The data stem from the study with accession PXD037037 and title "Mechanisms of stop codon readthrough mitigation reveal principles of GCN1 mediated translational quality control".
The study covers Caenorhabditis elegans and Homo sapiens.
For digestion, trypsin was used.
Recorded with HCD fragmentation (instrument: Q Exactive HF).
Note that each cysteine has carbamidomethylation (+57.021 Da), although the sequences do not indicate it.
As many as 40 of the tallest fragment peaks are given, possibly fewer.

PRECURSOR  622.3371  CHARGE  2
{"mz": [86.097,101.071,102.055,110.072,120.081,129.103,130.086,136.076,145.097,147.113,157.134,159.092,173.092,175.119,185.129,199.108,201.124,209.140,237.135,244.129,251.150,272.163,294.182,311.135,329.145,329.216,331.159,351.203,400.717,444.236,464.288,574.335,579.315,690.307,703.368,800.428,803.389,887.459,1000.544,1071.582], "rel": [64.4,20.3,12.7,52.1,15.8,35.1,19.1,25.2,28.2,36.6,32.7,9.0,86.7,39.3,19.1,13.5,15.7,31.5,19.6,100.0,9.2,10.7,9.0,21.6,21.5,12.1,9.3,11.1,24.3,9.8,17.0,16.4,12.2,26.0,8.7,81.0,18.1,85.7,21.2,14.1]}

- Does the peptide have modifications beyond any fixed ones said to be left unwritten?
  The answer is no.

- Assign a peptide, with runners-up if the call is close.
  TAAISPESAAAVR - 99%

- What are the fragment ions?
  86.097 (imm. L/I); 102.055 (imm. E); 145.097 (a2); 157.134 (int. AI-CO); 173.092 (b2); 175.119 (y1); 185.129 (int. AI); 201.124 (int. IS); 244.129 (b3); 272.163 (int. AIS); 400.717 (y8++); 444.236 (y9++); 574.335 (y6); 703.368 (y7); 800.428 (y8); 887.459 (y9); 1000.544 (y10); 1071.582 (y11)

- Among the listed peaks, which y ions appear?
  y1, y6, y7, y8, y9, y10 and y11.

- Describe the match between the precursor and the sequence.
  A theoretical m/z of 622.3357 puts the error at +2.3 ppm.

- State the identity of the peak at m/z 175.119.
  m/z: 175.119 | Ion: y1 | Description: the last residue (R), charge 1+

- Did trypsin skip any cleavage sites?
  No.